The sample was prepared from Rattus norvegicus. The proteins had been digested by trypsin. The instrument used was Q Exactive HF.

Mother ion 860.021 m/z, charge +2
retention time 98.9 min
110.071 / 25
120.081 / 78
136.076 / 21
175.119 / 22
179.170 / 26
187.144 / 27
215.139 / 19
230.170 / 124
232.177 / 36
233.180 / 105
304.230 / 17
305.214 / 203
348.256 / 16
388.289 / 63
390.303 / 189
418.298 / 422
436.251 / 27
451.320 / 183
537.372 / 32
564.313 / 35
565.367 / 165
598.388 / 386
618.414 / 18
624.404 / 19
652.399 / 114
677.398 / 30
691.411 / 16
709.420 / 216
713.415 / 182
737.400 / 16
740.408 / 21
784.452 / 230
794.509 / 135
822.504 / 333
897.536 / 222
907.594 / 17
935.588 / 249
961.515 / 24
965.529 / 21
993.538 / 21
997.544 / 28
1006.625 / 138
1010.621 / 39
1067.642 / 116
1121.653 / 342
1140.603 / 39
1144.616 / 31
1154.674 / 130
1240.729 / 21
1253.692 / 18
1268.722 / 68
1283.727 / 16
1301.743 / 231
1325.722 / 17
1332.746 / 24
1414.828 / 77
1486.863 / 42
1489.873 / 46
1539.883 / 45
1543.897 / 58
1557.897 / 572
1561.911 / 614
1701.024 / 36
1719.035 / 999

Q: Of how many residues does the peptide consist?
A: Its length is 10 residues.

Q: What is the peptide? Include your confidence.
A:
1. (tmtpro)-IFSGILADFK(tmtpro) - 99%

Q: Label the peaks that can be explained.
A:
  120.08 immonium F
  305.21 tag ion
  390.30 a1
  418.30 b1
  451.32 y1
  537.37 a2
  565.37 b2
  598.39 y2
  624.40 a3
  652.40 b3
  691.41 b4-H2O
  709.42 b4
  713.42 y3
  784.45 y4
  794.51 a5
  822.50 b5
  897.54 y5
  907.59 a6
  935.59 b6
  1006.63 b7
  1010.62 y6
  1067.64 y7
  1121.65 b8
  1154.67 y8
  1240.73 a9
  1268.72 b9
  1283.73 y9-H2O
  1301.74 y9
  1719.04 prec

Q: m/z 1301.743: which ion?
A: That's y9 at m/z 1301.743, in other words the last 9 residues (FSGILADFK), charge 1+.

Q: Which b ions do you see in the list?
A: b1, b2, b3, b4, b5, b6, b7, b8 and b9.

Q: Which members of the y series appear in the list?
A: y1, y2, y3, y4, y5, y6, y7, y8 and y9.